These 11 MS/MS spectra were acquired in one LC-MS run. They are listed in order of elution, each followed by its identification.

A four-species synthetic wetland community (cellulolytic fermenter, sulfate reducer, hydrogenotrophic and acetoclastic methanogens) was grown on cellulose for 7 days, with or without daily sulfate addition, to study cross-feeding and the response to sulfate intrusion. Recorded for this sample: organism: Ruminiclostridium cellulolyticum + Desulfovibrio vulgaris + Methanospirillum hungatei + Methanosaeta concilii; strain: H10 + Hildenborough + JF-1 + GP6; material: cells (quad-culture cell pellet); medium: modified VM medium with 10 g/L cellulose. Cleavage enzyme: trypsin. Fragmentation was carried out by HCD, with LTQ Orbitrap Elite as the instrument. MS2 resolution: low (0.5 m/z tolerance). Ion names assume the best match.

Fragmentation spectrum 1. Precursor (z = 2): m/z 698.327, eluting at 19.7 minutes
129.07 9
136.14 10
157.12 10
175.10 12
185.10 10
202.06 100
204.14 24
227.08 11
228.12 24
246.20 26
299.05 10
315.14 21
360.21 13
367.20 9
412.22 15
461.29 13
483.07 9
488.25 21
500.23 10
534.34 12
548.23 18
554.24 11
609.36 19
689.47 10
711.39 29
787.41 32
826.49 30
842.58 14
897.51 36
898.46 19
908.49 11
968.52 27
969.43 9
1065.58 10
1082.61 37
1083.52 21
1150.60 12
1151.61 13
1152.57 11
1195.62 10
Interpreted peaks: immonium Y at 136.14; y1-H2O+ at 157.12; y1+ at 175.10; b2-NH3+ at 227.08; y2-H2O+ at 228.12; y2+ at 246.20; b4+ at 488.25; y5+ at 609.36; prec-H2O++ at 689.47; b7+ at 787.41; y8+ at 908.49; b10+ at 1150.60; y10+ at 1152.57
Suggested sequence: SREDAIDYAEAR (prob. 90%)
Intensity explained: 28% | Cleavages seen: 5 of 11

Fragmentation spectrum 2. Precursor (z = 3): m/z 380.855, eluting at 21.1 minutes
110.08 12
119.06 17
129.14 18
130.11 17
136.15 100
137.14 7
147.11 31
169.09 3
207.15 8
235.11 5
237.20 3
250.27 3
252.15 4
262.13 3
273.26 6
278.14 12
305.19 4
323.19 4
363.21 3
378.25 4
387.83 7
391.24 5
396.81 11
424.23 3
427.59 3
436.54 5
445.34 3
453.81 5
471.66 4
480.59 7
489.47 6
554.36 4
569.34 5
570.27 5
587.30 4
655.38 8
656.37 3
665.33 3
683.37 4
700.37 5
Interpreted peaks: immonium H at 110.08; y1-H2O+ at 129.14; immonium Y at 136.15; y1+ at 147.11; a2+ at 207.15; b2+ at 235.11; y2+ at 278.14; y3+ at 391.24; y6++ at 396.81; y7++ at 453.81; y4+ at 554.36; b5+ at 587.30; y5+ at 655.38; y5+ M+1 at 656.37
Suggested sequence: YANHTYLMK (prob. 99%)
Intensity explained: 62% | Cleavages seen: 7 of 8

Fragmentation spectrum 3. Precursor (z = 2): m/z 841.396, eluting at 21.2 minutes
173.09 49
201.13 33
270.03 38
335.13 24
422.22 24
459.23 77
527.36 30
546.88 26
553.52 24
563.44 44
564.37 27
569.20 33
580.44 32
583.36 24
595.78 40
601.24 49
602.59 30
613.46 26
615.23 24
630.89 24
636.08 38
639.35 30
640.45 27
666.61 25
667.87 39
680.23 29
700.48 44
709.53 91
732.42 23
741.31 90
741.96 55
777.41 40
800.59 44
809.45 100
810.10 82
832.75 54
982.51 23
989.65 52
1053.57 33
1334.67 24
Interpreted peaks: a2+ at 173.09; b2+ at 201.13; y3+ at 335.13; y4+ at 422.22; y10++ at 527.36; y5+ at 569.20; y11++ at 595.78; y12++ at 639.35; y13++ at 667.87; b7+ at 700.48; y14-H2O++ at 732.42; y14++ at 741.31; prec-H2O++ at 832.75; y9+ at 982.51; y10+ at 1053.57; y13+ at 1334.67
Suggested sequence: TVFGSHADNLAM(+15.99)SSTK (prob. 99%)
Intensity explained: 37% | Cleavages seen: 9 of 15

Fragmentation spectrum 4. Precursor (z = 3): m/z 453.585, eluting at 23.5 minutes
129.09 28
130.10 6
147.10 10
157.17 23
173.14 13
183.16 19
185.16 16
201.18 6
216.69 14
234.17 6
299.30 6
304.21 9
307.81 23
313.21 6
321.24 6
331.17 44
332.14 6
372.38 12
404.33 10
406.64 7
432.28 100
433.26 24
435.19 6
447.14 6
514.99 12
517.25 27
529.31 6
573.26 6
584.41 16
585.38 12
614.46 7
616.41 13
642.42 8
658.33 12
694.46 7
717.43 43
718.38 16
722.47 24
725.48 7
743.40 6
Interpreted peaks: y1-H2O+ or a1+ at 129.09; y1+ at 147.10; b3++ at 216.69; y2+ at 234.17; b2+ at 304.21; y3-H2O+ at 313.21; y3+ at 331.17; b6++ at 372.38; a3+ at 404.33; b3+ at 432.28; b3+ M+1 at 433.26; b9++ at 514.99; y5+ at 517.25; b4+ at 529.31; a5+ at 614.46; y6+ at 616.41; b5+ at 642.42; y7+ at 717.43; y7+ M+1 at 718.38; b6-H2O+ at 725.48; b6+ at 743.40
Suggested sequence: RFQPITVGEPSK (prob. 99%)
Intensity explained: 65% | Cleavages seen: 9 of 11

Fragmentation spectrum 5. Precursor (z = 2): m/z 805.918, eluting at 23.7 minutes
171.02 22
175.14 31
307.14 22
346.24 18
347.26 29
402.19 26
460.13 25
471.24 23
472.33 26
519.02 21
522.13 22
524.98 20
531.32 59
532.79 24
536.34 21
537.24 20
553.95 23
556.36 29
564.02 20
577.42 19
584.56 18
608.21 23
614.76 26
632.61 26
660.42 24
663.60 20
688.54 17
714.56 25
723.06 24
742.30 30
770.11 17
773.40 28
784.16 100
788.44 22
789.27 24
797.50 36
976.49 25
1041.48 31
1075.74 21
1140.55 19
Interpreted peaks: y1+ at 175.14; b4+ at 471.24; y4+ at 536.34; b8+ at 976.49; y8+ at 1041.48; b9+ at 1075.74; y9+ at 1140.55
Suggested sequence: TVNRVYENVPTYR (prob. 90%)
Intensity explained: 16% | Cleavages seen: 5 of 12

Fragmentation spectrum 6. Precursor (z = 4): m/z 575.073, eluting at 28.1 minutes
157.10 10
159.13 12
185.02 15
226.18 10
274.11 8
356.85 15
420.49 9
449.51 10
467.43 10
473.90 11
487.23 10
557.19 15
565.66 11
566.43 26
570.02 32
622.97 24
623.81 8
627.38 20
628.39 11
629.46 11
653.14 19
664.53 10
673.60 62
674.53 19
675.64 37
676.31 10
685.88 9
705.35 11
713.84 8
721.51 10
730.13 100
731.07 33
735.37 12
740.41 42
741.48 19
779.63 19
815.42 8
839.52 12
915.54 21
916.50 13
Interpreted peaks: b2+ at 159.13; b3+ at 274.11; b8++ at 420.49; y13+++ at 487.23; y11++ at 622.97; b6+ at 627.38; b6+ M+1 at 628.39; y12-H2O++ at 664.53; y12++ at 673.60; y18+++ at 675.64; y6+ at 705.35; y19+++ at 713.84; y13++ at 730.13; b7+ or b14++ at 740.41; y14++ at 779.63; b8+ at 839.52; y8+ at 915.54; y8+ M+1 at 916.50
Suggested sequence: SADPKQIVLTSNKPLKEDSVK (prob. 90%)
Intensity explained: 57% | Cleavages seen: 9 of 20

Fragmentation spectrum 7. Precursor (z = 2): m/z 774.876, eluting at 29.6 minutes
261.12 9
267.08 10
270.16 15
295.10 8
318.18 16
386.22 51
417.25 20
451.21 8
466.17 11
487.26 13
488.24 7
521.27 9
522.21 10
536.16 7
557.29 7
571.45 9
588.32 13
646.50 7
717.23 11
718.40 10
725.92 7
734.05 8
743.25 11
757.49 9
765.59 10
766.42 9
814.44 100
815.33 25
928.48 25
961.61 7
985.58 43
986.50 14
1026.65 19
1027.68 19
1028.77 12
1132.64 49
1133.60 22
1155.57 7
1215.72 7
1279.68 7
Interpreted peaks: b3+ at 270.16; y4+ at 386.22; b4+ at 417.25; y5+ at 487.26; a5+ at 536.16; y6+ at 588.32; y7+ or b7-H2O+ at 717.23; y8+ at 814.44; y8+ M+1 at 815.33; y9+ at 928.48; b9+ at 961.61; y10+ at 985.58; y10+ M+1 at 986.50; y11+ at 1132.64; y11+ M+1 at 1133.60; y12+ at 1279.68
Suggested sequence: VGIM(+15.99)FGNPETTPGGR (prob. 99%)
Intensity explained: 64% | Cleavages seen: 8 of 14

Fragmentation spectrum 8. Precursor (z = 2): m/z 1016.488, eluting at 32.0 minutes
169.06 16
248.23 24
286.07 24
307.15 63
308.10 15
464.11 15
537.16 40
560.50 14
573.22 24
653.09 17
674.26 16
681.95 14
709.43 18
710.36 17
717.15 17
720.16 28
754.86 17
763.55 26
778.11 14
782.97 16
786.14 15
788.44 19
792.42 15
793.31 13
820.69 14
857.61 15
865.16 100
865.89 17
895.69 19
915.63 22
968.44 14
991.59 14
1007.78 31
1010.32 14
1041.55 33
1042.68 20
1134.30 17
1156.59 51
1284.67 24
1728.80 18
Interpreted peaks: y2+ at 248.23; b3-H2O+ at 286.07; y5+ at 537.16; y7+ at 709.43; y17++ at 865.16; y18++ at 915.63; b9+ at 991.59; prec-H2O++ at 1007.78; y11+ at 1041.55; y11+ M+1 at 1042.68; y12+ at 1156.59; y13+ at 1284.67; y17+ at 1728.80
Suggested sequence: TTTPVTFKDGGAFGDGTMTK (prob. 90%)
Intensity explained: 46% | Cleavages seen: 8 of 19

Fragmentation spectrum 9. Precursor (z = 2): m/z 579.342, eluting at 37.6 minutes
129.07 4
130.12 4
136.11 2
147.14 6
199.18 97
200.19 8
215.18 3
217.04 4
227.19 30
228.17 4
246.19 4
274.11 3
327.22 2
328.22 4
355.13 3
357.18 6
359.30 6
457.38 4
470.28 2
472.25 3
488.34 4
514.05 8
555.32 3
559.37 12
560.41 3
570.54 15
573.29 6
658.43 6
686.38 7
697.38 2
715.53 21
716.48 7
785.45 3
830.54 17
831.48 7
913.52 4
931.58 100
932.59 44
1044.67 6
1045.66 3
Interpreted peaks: y1-H2O+ at 129.07; y1+ at 147.14; a2+ at 199.18; b2+ at 227.19; y2+ at 246.19; b3+ at 328.22; y3+ at 359.30; y4-H2O+ at 470.28; y4+ at 488.34; y5+ at 559.37; y5+ M+1 at 560.41; prec-H2O++ at 570.54; y6+ at 658.43; y7-H2O+ at 697.38; y7+ at 715.53; y7+ M+1 at 716.48; y8+ at 830.54; y8+ M+1 at 831.48; y9-H2O+ at 913.52; y9+ at 931.58; y9+ M+1 at 932.59; y10+ at 1044.67; y10+ M+1 at 1045.66
Suggested sequence: LITDGVAEIVK (prob. 99%)
Intensity explained: 85% | Cleavages seen: 10 of 10

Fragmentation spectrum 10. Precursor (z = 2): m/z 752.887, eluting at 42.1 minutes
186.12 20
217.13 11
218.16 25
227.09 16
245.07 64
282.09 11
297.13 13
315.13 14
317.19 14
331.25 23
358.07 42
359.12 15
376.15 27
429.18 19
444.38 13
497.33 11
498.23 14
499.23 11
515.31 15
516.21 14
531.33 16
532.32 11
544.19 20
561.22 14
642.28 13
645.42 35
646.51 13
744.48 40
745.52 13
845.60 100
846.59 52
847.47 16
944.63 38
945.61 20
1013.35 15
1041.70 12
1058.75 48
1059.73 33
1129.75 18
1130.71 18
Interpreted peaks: a2+ at 217.13; y2+ at 218.16; b2-H2O+ at 227.09; b2+ at 245.07; y3+ at 331.25; b3-H2O+ at 358.07; b3-H2O+ M+1 at 359.12; b3+ at 376.15; b4-H2O+ at 429.18; y4+ at 444.38; y5+ at 531.33; b5-NH3+ at 544.19; b5+ at 561.22; b6-H2O+ at 642.28; y6+ at 645.42; y6+ M+1 at 646.51; y7+ at 744.48; y7+ M+1 at 745.52; y8+ at 845.60; y8+ M+1 at 846.59; y9+ at 944.63; y9+ M+1 at 945.61; y10-NH3+ at 1041.70; y10+ at 1058.75; y10+ M+1 at 1059.73; y11+ at 1129.75
Suggested sequence: EDMANVTVNSLLAK (prob. 99%)
Intensity explained: 79% | Cleavages seen: 11 of 13

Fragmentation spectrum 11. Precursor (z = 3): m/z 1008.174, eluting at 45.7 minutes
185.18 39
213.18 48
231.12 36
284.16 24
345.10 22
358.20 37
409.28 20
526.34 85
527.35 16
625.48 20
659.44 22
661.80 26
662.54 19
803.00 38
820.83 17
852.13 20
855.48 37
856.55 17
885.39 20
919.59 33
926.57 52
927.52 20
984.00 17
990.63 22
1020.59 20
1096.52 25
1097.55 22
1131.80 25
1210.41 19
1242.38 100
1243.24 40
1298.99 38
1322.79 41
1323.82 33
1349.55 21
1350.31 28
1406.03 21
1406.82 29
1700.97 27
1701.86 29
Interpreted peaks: a2+ at 185.18; b2+ at 213.18; y3+ at 358.20; b4-H2O+ at 409.28; y5+ at 526.34; y5+ M+1 at 527.35; y6+ at 625.48; y13++ at 661.80; y8+ at 855.48; y8+ M+1 at 856.55; y9+ at 926.57; y9+ M+1 at 927.52; y11+ at 1096.52; y11+ M+1 at 1097.55; y23++ at 1242.38; y24++ at 1298.99; y13+ at 1322.79; y13+ M+1 at 1323.82; y25++ at 1349.55; y26++ at 1406.03; b15+ at 1700.97; b15+ M+1 at 1701.86
Suggested sequence: LVLTLGYSHPVEM(+15.99)EDPEGIATEVPAPNK (prob. 90%)
Intensity explained: 63% | Cleavages seen: 11 of 27